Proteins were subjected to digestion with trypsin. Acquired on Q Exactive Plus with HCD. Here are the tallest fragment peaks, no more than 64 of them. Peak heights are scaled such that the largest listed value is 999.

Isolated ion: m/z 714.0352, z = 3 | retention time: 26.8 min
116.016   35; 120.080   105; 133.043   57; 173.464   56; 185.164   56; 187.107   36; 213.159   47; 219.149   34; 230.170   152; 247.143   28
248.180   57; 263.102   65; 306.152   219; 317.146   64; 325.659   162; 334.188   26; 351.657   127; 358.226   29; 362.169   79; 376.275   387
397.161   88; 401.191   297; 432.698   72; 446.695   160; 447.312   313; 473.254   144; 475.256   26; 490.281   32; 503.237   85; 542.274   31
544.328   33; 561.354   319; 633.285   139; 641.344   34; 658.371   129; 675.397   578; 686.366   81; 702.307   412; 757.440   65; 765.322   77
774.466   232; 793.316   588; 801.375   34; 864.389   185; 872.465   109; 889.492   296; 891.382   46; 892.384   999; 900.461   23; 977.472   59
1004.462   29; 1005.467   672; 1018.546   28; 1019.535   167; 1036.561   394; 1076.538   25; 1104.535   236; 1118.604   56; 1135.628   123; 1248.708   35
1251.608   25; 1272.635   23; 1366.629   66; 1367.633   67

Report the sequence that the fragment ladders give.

Precursor m/z 714.0352 at 3+ works out to 2139.084 Da neutral mass.

The y ladder begins at 19.018 (water plus a proton) and is read from the C-terminus:
y1 376.275: +357.257 = K(+229.16)
y2 447.312: +71.037 = A
y3 561.354: +114.042 = N
y4 675.397: +114.043 = N
y5 774.466: +99.069 = V
y6 889.492: +115.026 = D
y7 1036.561: +147.069 = F
y8 1135.628: +99.067 = V
y9 1248.708: +113.080 = L/I
Whole peptide (MH+) minus the last y ion: 891.38 = residues not identified by this step

Reading the b ions from the N-terminus, with a proton (1.007) as the start:
b 358.226: +357.219 = possibly Q, or A + G, after taking off the terminal +229.16
b 473.254: +115.028 = D
b 633.285: +160.031 = C(+57.02)
b 793.316: +160.031 = C(+57.02)
b 892.384: +99.068 = V
b 1005.467: +113.083 = L/I
b 1104.535: +99.068 = V
b 1251.608: +147.073 = F
b 1366.629: +115.021 = D

So far the sequence reads [357.219 Da]DC(cam)C(cam)VLVFDVNNAK(tmt), with masses in place of the unread parts. Mass does not tell L from I, so L stands for either.

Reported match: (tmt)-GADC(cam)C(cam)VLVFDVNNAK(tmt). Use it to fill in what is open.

357.219 = (tmt)-GA (calculated 357.222)
The whole peptide comes to 2139.086 Da, against 2139.084 measured.

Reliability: 99%
Ions assigned: 892.384 b6, 1005.467 b7, 793.316 b5, 675.397 y4, 1036.561 y7, 376.275 y1, 561.354 y3, 447.312 y2, 889.492 y6, 1104.535 b8, 774.466 y5, 864.389 a6, 1019.535 y7-NH3, 230.170 whole tag, 473.254 b3, 633.285 b4, 658.371 y4-NH3, 1135.628 y8, 872.465 y6-NH3, 120.080 imm F, 362.169 VFD internal, 765.322 a5, 1367.633 b10 M+1, 1366.629 b10, 757.440 y5-NH3, 263.102 FD internal, 977.472 a7, 133.043 imm C(cam), 185.164 VL-CO internal, 1118.604 y8-NH3, 213.159 VL internal, 1248.708 y9, 219.149 VF-CO internal, 544.328 y3-NH3, 358.226 b2, 1018.546 y7-H2O, 247.143 VF internal, 475.256 LVFD internal, 1251.608 b9, 1076.538 a8